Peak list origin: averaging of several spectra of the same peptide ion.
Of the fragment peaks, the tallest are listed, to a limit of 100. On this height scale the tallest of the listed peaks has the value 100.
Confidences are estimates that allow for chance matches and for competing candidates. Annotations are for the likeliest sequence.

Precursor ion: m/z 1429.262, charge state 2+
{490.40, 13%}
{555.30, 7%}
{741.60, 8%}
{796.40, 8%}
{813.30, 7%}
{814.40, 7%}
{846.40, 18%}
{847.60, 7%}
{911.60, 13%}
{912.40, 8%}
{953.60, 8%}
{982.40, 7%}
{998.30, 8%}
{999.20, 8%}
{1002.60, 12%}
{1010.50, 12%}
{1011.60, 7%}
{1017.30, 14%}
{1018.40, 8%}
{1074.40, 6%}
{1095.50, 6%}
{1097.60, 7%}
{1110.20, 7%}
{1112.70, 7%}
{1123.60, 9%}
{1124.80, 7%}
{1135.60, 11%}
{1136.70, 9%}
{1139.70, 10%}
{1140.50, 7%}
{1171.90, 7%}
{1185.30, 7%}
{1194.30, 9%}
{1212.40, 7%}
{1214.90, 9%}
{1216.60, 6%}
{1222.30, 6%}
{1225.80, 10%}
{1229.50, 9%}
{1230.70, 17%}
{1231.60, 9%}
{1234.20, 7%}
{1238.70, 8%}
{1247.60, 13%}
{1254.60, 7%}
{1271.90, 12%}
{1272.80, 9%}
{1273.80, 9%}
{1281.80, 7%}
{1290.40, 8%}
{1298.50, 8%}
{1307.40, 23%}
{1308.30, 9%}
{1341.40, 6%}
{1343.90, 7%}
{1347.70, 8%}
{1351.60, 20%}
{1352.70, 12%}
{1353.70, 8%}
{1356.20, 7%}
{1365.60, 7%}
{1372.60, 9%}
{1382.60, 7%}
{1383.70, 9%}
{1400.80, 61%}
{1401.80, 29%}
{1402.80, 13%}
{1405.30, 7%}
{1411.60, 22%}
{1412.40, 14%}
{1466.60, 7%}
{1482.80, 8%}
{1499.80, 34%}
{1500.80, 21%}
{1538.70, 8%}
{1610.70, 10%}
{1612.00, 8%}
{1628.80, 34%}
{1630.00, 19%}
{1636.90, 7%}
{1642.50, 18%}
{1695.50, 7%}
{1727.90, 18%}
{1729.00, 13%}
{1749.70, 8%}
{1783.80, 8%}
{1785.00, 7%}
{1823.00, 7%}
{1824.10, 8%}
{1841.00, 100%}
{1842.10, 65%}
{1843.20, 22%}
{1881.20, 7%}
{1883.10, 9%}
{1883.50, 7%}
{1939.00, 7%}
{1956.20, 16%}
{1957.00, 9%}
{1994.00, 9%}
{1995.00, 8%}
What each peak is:
490.40 → y4
846.40 → y8
1074.40 → y10
1230.70 → y11
1343.90 → y12
1400.80 → y13
1499.80 → y14
1628.80 → y15
1727.90 → y16
1841.00 → y17
1956.20 → y18
1135.60 → y22²⁺
1214.90 → y24²⁺
1271.90 → y25²⁺
1307.40 → y26²⁺
1372.60 → y27²⁺
1017.30 → b11
1229.50 → b13
1783.80 → b18
1883.10 → b19
1382.60 → y13-H2O
1383.70 → y13-NH3
1482.80 → y14-NH3
1823.00 → y17-H2O
1939.00 → y18-NH3
813.30 → b9-H2O
814.40 → b9-NH3
1212.40 → b13-NH3
1994.00 → b20-H2O
1610.70 → b17-NH3 or y15-H2O
847.60 → y8 13C
1018.40 → b11 13C
1231.60 → y11 13C
1401.80 → y13 13C
1500.80 → y14 13C
1630.00 → y15 13C
1729.00 → y16 13C
1785.00 → b18 13C
1824.10 → y17-H2O 13C
1842.10 → y17 13C
1957.00 → y18 13C
Candidate: LMANSAGSVADLVEVGIRVEGLADVIMK (99%)
Elemental formula: C123H213N33O40S2 | Calculated mass: 2856.5089 Da | Explained intensity: 57% | Cleavages seen: 17 of 27

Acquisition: The sample comes from Gallus gallus. Frag. method: CID. The fragment scans are low resolution (about ±0.5 m/z).